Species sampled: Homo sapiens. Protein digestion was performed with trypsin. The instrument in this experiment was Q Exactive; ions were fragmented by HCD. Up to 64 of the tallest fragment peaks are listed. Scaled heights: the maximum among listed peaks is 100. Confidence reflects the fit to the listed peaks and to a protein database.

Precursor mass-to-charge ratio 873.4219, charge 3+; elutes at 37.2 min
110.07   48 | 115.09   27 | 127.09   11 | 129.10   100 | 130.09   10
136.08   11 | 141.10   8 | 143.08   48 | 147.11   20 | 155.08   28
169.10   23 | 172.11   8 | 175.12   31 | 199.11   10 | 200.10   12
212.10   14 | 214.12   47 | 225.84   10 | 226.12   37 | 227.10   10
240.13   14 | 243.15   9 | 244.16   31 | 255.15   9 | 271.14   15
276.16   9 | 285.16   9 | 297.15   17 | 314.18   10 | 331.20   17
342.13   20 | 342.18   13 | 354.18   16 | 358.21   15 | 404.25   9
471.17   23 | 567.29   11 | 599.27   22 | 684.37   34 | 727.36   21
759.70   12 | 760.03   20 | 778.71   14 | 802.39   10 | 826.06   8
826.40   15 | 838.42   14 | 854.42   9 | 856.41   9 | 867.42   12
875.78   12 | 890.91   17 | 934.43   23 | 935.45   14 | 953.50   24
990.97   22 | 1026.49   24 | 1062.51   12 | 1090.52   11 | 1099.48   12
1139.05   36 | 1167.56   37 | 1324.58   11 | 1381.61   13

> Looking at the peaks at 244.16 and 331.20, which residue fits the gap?
Peak-to-peak difference 87.04; matches serine (S), residue mass 87.03.

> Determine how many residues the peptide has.
A total of 28 residues.

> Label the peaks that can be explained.
a2: 115.09
y1-18: 129.10
y1-17: 130.09
b2: 143.08
y1: 147.11
internal AAG: 200.10
internal GPG: 212.10
b3: 214.12
internal AGP: 226.12
y2: 244.16
internal AAAG: 271.14
b4: 285.16
internal AAGP: 297.15
a5: 314.18
y3: 331.20
b5: 342.18
internal PGAQ: 354.18
b8: 567.29
y7: 684.37
y26^3: 826.06
y26^3 13C: 826.40
p-18^3: 867.42
y17^2: 890.91
y18^2: 934.43
y10: 953.50
y19^2: 990.97
y20^2: 1026.49
y22^2: 1090.52
y23^2: 1139.05
y24^2: 1167.56

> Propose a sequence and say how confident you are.
AAAAGPGAALSPRPC[Carbamidomethyl]DSDPATPGAQSPK - near certain, 99%